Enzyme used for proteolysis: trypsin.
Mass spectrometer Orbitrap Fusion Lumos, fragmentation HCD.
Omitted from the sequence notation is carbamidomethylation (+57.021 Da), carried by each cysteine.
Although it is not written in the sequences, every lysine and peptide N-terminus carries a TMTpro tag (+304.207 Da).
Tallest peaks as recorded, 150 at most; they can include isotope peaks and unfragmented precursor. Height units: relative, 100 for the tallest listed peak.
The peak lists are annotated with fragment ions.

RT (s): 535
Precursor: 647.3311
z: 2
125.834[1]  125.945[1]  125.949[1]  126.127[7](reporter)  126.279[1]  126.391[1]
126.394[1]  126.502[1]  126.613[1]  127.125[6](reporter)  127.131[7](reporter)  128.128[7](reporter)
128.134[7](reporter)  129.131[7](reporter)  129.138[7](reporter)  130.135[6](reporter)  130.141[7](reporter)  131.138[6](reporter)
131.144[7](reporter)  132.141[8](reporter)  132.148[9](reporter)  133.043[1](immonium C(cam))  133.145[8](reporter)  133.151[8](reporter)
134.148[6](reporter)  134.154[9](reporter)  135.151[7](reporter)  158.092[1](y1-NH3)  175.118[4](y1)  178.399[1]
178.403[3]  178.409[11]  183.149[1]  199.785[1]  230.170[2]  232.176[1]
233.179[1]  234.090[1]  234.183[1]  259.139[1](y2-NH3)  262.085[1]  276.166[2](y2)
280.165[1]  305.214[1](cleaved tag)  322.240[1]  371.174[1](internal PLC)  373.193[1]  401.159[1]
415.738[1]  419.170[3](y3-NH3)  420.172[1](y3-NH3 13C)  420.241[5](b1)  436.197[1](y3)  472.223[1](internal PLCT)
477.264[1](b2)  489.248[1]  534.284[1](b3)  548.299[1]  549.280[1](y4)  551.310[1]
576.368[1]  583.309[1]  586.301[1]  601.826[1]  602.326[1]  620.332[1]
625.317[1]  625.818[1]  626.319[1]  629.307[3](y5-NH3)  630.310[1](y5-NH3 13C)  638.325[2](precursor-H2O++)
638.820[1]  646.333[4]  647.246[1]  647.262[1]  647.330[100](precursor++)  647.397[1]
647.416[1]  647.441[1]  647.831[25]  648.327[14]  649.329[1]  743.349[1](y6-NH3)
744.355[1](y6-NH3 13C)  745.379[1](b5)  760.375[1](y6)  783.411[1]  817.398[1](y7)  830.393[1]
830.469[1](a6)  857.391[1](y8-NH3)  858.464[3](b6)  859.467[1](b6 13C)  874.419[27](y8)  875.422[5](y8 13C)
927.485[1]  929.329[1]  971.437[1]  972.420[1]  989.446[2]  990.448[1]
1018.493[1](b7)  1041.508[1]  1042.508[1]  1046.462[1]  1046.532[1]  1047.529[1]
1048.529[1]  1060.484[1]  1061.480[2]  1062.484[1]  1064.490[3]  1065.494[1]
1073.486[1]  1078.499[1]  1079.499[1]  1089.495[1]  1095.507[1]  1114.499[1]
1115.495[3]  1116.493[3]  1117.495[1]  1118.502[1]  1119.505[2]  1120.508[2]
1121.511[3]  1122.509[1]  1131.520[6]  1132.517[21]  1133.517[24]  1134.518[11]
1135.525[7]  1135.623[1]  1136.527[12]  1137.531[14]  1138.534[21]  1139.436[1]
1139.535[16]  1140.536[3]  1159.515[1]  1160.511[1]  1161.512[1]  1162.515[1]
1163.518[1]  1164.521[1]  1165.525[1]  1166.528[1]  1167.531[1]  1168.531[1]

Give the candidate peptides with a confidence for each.
DGGNPLCTR (99%)

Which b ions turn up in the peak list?
b1, b2, b3, b5, b6 and b7.

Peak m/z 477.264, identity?
m/z 477.264: b2, the first 2 residues (DG), charge 1+.